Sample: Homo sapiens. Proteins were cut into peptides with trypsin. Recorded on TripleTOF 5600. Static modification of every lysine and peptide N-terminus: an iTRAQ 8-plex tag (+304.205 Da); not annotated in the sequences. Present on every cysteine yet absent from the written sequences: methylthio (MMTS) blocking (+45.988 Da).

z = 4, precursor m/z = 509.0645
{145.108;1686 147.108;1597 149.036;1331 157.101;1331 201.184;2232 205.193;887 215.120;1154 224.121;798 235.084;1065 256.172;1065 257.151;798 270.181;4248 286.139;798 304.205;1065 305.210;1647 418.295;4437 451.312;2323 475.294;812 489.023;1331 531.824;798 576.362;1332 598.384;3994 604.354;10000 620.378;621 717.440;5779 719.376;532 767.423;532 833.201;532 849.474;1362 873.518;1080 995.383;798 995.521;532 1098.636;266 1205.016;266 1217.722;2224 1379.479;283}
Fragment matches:
270.181 → int. LVG
305.210 → cleaved tag
418.295 → b1
451.312 → y1
576.362 → a3
598.384 → y2
604.354 → b3
717.440 → b4
849.474 → y4
873.518 → b6
1217.722 → y8
Top candidate: IGELVGVLVNHFK
Match confidence: confident
Other contenders: none
Modifications: only the fixed ones | Error: -0.3 ppm | Bonds covered: 8 of 12 | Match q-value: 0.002 | Protein: Unconventional myosin-Id (MYO1D, O94832) | Residues: 942-954 | Precursor neutral mass: 2032.229 Da | Order not shown by the fragments: G2-E3, V7-V9, N10-H11